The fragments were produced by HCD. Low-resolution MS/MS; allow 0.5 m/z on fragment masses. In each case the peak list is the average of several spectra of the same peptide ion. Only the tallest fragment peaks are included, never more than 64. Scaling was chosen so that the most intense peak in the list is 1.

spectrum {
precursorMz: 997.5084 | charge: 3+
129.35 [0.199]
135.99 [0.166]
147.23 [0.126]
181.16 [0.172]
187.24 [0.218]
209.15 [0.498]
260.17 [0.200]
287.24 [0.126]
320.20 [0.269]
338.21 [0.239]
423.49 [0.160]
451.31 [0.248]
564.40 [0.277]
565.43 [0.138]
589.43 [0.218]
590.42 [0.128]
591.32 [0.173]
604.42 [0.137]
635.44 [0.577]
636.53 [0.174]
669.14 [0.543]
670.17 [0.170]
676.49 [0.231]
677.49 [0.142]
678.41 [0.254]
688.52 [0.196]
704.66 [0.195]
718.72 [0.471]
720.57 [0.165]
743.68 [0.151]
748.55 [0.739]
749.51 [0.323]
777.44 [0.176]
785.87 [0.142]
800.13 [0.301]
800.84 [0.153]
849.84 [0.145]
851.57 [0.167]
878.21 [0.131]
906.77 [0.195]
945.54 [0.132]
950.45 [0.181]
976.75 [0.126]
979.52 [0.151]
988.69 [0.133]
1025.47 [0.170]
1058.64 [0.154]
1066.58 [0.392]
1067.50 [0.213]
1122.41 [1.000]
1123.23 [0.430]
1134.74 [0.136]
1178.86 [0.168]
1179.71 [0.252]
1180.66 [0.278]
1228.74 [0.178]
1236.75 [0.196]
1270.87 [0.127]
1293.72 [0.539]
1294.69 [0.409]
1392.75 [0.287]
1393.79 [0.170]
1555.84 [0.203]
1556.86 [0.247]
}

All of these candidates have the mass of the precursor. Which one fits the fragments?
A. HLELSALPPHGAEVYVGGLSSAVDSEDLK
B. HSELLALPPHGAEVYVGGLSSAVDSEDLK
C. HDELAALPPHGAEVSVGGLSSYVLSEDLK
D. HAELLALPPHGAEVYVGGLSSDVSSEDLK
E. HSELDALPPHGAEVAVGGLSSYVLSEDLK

Answer: D

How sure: secure
Explained peaks: y1 +K 147.23; y2 +L 260.17; y5 +SED 591.32; y6 +S 678.41; y7 +V 777.44; y9 +SD 979.52; y10 +S 1066.58; y12 +GL 1236.75; y13 +G 1293.72; y14 +V 1392.75; y15 +Y 1555.84; y20++ 1025.47; y22++ +PP 1122.41; y23++ +L 1178.86; y25++ +LA 1270.87; b2 +HA 209.15; b3 +E 338.21; b4 +L 451.31; b5 +L 564.40; b6 +A 635.44; b7 +L 748.55; b8++ +P 423.49; b12++ 604.42; b13++ +E 669.14; b14++ +V 718.72; b15++ +Y 800.13; b16++ +V 849.84; b17++ +G 878.21; b18++ +G 906.77; b24+++ 800.84; b3-H2O 320.20; a2 181.16; y11 or a12 1179.71; b5 13C 565.43; b6 13C 636.53; b7 13C 749.51; y10 13C 1067.50; y13 13C 1294.69; y14 13C 1393.79